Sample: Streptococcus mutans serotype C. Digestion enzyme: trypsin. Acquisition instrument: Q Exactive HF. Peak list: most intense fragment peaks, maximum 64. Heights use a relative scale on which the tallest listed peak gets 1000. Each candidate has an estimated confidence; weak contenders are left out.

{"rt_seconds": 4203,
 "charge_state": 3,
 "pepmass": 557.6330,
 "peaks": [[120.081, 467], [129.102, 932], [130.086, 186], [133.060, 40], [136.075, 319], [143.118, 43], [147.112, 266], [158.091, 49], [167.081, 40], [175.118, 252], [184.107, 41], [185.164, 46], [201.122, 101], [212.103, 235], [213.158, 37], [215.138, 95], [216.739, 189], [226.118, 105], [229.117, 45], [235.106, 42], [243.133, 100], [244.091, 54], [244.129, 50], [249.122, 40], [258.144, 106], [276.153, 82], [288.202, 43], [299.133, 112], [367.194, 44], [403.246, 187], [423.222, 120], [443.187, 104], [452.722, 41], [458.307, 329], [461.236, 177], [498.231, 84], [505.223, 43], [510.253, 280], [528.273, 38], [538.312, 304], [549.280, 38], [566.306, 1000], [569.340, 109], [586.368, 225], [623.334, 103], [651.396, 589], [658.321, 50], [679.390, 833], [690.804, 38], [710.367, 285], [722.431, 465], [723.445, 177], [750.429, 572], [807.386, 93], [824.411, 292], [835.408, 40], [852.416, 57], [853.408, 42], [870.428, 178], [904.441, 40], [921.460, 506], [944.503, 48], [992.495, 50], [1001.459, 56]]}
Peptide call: RVFYIAPNSLSFEK (prob. 99%)
Elemental formula: C79H119N19O21 | Theoretical neutral mass: 1669.8828 Da | Explained intensity: 76% | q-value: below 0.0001 | Source protein: ATP-dependent helicase/deoxyribonuclease subunit B (rexB, Q8DT75) | Position in protein: 29-42
Matched peaks:
- b2-NH3++, 120.081
- y1-H2O, 129.102
- y1-NH3, 130.086
- immonium Y, 136.075
- y1, 147.112
- internal-PN-CO, 184.107
- internal-SL, 201.122
- internal-PN, 212.103
- internal-SF, 235.106
- y2-H2O, 258.144
- y2, 276.153
- internal-PNS, 299.133
- b3, 403.246
- y3, 423.222
- y8-NH3++, 452.722
- y8++, 461.236
- y4, 510.253
- a4, 538.312
- b4-NH3, 549.280
- b4, 566.306
- y5, 623.334
- a5, 651.396
- b5, 679.390
- y6, 710.367
- a6, 722.431
- b6, 750.429
- y7-NH3, 807.386
- y7, 824.411
- y8-NH3, 904.441
- y8, 921.460
- b8-NH3, 944.503
- y9, 992.495